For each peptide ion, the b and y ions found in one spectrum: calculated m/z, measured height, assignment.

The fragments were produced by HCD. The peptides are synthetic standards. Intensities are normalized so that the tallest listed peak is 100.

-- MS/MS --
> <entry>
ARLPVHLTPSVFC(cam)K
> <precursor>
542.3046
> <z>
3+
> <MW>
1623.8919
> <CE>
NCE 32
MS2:
147.113; 12 (y1) | 228.146; 1 (b2) | 307.143; 24 (y2) | 337.708; 100 (b6^2) | 341.230; 4 (b3) | 369.186; 15 (y6^2) | 394.250; 34 (b7^2) | 444.774; 38 (b8^2) |
454.212; 21 (y3) | 493.301; 3 (b9^2) | 536.817; 10 (b10^2) | 537.351; 79 (b5) | 544.781; 4 (y9^2) | 553.280; 7 (y4) | 586.351; 7 (b11^2) | 640.312; 12 (y5) |
659.885; 3 (b12^2) | 674.410; 36 (b6) | 699.384; 3 (y12^2) | 737.365; 71 (y6) | 787.494; 6 (b7) | 838.413; 31 (y7) | 888.541; 9 (b8) | 951.497; 13 (y8)

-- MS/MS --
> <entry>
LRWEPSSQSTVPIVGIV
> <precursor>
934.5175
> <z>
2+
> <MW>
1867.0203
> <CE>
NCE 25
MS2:
231.170; 7 (y2) | 288.192; 4 (y3) | 387.260; 14 (y4) | 492.749; 1 (b8^2) | 585.314; 13 (b4) | 586.788; 3 (b10^2) | 597.397; 74 (y6) | 636.323; 15 (b11^2) |
684.849; 17 (b12^2) | 696.465; 3 (y7) | 741.391; 17 (b13^2) | 769.399; 2 (b6) | 790.925; 20 (b14^2) | 819.436; 45 (b15^2) | 856.431; 1 (b7) | 875.978; 19 (b16^2) |
984.490; 5 (b8) | 1071.522; 3 (b9) | 1172.569; 6 (b10) | 1271.638; 100 (b11) | 1283.721; 3 (y13) | 1481.775; 12 (b13) | 1580.843; 4 (b14) | 1637.865; 6 (b15)

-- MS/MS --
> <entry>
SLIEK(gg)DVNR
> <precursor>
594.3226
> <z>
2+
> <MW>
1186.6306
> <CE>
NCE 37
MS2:
175.119; 17 (y1) | 201.123; 46 (b2) | 289.162; 13 (y2) | 314.207; 5 (b3) | 373.201; 4 (y5^2) | 388.230; 38 (y3) | 400.711; 4 (b6^2) | 437.723; 4 (y6^2) |
443.250; 5 (b4) | 494.265; 5 (y7^2) | 503.257; 41 (y4) | 745.395; 59 (y5) | 800.415; 2 (b6) | 874.438; 100 (y6) | 987.522; 63 (y7)